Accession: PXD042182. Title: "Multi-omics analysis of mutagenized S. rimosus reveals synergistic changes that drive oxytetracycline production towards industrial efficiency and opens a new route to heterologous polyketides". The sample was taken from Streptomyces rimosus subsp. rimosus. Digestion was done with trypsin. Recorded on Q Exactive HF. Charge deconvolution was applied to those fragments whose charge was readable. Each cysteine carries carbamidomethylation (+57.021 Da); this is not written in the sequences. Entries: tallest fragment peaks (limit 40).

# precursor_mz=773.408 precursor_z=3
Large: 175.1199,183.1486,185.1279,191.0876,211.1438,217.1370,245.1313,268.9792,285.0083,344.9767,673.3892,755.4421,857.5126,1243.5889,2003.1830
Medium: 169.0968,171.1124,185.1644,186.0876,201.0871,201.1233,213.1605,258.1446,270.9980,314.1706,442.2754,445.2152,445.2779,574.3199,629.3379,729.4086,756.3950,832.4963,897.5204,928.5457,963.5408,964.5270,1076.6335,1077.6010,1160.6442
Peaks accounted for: y_4 445.2779, y_5 +E 574.3199, y_6 +V 673.3892, y_8 +AL 857.5126, y_9 +A 928.5457, b_2 +ML 245.1313, b_4 +AE 445.2152, b_6 +LA 629.3379, b_12 1243.5889, y_2-NH3 258.1446, a_2 217.1370, int LAE 314.1706
Putative peptide: MLAELAVNDTNAFAALVEVAQK, probability 90%
Calculated monoisotopic mass: 2317.1988 Da
Species: Streptomyces rimosus
Observed mass: 2317.202 Da
Residues the ladder does not order: M1-L2, A3-E4, L5-A6, V7-A12, A15-L16, V19-K22